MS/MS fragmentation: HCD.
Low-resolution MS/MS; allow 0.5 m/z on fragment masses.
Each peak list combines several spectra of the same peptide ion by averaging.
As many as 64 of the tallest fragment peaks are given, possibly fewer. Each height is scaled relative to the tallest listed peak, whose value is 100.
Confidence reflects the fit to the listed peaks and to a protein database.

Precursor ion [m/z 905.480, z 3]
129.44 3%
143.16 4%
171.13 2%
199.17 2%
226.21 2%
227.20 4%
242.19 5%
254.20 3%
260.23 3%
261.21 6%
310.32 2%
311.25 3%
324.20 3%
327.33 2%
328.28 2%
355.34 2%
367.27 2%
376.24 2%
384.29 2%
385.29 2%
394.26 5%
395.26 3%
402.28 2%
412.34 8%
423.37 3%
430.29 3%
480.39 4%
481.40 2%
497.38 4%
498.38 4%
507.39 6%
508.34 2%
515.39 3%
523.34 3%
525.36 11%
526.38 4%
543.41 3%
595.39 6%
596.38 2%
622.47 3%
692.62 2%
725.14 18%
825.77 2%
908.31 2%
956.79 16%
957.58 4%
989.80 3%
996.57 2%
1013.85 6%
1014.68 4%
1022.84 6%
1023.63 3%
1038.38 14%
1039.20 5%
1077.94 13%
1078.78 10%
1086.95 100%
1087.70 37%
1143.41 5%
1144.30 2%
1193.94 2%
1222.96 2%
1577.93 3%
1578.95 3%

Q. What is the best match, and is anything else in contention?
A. GLTGTLPPEVGDLTELTRLEVFDNK
Reliability: 99%

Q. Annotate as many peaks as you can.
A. a2 at 143.16; b2 at 171.13; b3-H2O at 254.20; y2 at 261.21; b4-H2O at 311.25; b5-H2O at 412.34; b5 at 430.29; y4 at 523.34; b6-H2O at 525.36; b6-H2O 13C at 526.38; b6 at 543.41; y19^3 at 725.14; y17^2 at 989.80; y18^2 or b20-H2O^2 at 1038.38; y19-H2O^2 or y19-NH3^2 at 1077.94; y19^2 at 1086.95; y20^2 at 1143.41; y21^2 at 1193.94; y13 at 1577.93; y13 13C at 1578.95

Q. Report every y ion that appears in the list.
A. y2, y4, y13, y17, y19, y20 and y21.

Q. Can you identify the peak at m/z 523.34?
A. Identity of m/z 523.34: y4 - the last 4 residues (FDNK), charge 1+.

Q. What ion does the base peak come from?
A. Identity of m/z 1086.95: y19^2 - the last 19 residues (PPEVGDLTELTRLEVFDNK), charge 2+.